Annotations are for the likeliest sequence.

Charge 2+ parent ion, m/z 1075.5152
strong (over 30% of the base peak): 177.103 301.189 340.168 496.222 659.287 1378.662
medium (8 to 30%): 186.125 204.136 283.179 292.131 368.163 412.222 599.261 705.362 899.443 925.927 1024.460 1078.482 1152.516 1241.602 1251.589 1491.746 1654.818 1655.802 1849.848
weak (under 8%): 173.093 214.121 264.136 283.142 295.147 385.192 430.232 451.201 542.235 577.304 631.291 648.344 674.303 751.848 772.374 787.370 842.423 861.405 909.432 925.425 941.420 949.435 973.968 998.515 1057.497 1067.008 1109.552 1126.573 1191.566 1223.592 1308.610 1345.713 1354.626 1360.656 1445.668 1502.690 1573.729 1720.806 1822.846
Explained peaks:
204.136: y2
301.189: y3
430.232: y4
577.304: y5
648.344: y6
705.362: y7
842.423: y8
899.443: y9
998.515: y10
1126.573: y11
1241.602: y12
1378.662: y13
1491.746: y14
1654.818: y15
368.163: b2
496.222: b3
659.287: b4
772.374: b5
909.432: b6
1024.460: b7
1152.516: b8
1251.589: b9
1308.610: b10
1445.668: b11
1502.690: b12
751.848: b12(2+)
1573.729: b13
787.370: b13(2+)
1720.806: b14
1849.848: b15
925.425: b15(2+)
186.125: y2-18
283.179: y3-18
412.222: y4-18
1109.552: y11-17
1223.592: y12-18
1360.656: y13-18
177.103: a1
340.168: a2
631.291: a4
1067.008: precursor-17(2+)
264.136: internal YQ-28
292.131: internal YQ
925.927: b15(2+) 13C
Possible sequences:
1. (cam)-FYQYIHDQVGHGAFEPGK | 70%
2. other | 30%
Measured neutral mass: 2149.016 Da

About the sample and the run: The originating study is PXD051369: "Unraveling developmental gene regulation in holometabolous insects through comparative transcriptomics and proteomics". The origin of the sample is Bombyx mori. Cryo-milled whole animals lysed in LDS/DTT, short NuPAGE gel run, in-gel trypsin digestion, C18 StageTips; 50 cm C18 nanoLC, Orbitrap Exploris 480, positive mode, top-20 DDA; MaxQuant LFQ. The protease here was trypsin. The peptide ions were fragmented by HCD; the mass spectrometer was Orbitrap Exploris 480.